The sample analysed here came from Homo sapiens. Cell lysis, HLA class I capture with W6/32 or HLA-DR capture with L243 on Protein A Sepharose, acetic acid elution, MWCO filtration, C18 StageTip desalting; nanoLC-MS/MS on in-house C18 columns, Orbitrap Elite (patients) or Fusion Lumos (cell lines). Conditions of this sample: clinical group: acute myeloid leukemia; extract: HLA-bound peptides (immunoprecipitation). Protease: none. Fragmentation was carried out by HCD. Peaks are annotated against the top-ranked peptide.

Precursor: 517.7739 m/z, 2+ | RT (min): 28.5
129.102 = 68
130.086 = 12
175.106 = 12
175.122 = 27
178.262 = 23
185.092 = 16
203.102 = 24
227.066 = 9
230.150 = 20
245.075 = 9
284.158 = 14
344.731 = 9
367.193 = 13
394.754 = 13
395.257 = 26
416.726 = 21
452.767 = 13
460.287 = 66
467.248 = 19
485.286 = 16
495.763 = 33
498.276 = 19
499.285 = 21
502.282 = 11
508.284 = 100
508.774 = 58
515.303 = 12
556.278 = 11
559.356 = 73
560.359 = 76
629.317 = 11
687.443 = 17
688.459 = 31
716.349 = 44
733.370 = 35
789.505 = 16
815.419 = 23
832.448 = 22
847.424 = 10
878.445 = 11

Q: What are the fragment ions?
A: {"175.106": "a2", "175.122": "y1", "185.092": "b2-H2O", "203.102": "b2", "284.158": "b3-H2O", "367.193": "y6^2", "416.726": "y7^2", "467.248": "y8^2", "498.276": "y4-NH3", "508.774": "precursor-H2O^2", "515.303": "y4", "629.317": "y5-NH3", "716.349": "y6-NH3", "733.370": "y6", "815.419": "y7-NH3", "832.448": "y7"}

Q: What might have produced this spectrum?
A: TTVSMPRSR
ID confidence: near certain
Runners-up: none in contention

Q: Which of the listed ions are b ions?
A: b2.